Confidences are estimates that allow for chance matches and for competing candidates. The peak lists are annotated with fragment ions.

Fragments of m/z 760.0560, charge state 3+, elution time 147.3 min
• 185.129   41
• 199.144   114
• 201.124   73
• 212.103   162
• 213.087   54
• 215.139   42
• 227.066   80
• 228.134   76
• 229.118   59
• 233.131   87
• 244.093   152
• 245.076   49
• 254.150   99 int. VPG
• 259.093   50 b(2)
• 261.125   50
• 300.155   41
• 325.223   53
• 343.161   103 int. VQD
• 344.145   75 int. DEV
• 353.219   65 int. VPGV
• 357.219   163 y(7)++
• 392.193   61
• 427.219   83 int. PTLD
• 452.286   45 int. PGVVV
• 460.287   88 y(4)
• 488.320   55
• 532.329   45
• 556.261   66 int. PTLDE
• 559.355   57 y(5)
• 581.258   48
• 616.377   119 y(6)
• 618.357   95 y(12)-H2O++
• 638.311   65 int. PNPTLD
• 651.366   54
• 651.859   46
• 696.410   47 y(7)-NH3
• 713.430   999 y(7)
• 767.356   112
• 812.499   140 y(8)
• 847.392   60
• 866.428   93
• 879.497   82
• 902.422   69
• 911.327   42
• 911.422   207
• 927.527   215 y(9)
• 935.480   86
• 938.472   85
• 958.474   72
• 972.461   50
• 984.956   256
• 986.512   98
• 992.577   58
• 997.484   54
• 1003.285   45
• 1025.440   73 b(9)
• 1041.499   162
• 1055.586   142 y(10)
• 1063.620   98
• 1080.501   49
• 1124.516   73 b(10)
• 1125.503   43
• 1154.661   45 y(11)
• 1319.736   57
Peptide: EEPNPTLDEVVQDVPGVVVSR
Reliability: 99%
Mods: none; Theoretical neutral mass: 2277.1489 Da; Matched intensity: 47%; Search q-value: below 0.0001; From protein: Ferric siderophore receptor, putative, TonB receptor family (CT1953, Q8KB41); Protein's organism: Chlorobaculum tepidum

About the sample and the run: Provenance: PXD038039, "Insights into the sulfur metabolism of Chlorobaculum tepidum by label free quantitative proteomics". The biological source of the sample is Chlorobaculum tepidum TLS. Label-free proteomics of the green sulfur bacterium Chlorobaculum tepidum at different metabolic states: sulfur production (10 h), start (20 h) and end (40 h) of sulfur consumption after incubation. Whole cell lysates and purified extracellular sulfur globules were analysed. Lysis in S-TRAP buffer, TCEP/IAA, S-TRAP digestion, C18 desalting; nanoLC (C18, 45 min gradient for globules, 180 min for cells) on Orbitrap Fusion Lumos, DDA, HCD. Sample details: material: whole cell lysate; time: 40 hours post incubation. The digestion used trypsin. Frag. method: HCD.